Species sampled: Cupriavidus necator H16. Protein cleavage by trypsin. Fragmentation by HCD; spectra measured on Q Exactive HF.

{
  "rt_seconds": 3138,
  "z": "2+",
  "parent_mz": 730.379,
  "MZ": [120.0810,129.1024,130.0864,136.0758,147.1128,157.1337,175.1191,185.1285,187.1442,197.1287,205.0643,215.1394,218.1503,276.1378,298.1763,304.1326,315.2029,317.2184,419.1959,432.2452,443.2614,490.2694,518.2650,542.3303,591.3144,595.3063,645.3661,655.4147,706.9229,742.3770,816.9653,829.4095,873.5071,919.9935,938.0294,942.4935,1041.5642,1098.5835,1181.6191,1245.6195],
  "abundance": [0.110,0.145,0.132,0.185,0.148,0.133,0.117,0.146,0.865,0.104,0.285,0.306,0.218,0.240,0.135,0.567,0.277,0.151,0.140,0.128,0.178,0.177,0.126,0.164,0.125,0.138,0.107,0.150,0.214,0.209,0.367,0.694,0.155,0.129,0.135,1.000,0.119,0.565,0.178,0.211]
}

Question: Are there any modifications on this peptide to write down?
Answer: Yes, the following: oxidation on M3.

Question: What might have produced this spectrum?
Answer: TLM(ox)GVISFYDVAK
Chance of being right: 0.99

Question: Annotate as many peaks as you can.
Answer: 120.0810 (immonium F), 129.1024 (y1-H2O), 130.0864 (y1-NH3), 136.0758 (immonium Y), 147.1128 (y1), 187.1442 (a2), 197.1287 (b2-H2O), 205.0643 (int(M(ox)G)), 215.1394 (b2), 218.1503 (y2), 298.1763 (b3-CH4SO), 304.1326 (int(M(ox)GV)), 317.2184 (y3), 419.1959 (b4), 432.2452 (y4), 490.2694 (a5), 518.2650 (b5), 595.3063 (y5), 742.3770 (y6), 829.4095 (y7), 942.4935 (y8), 1041.5642 (y9), 1098.5835 (y10), 1181.6191 (y11-CH4SO), 1245.6195 (y11)
Probable second peptide in the scan: TTPSIIAYM(ox)EDGEILVGAPAK (3+, m/z 731.38): 315.2029 (y3), 443.2614 (y5), 542.3303 (y6), 655.4147 (y7)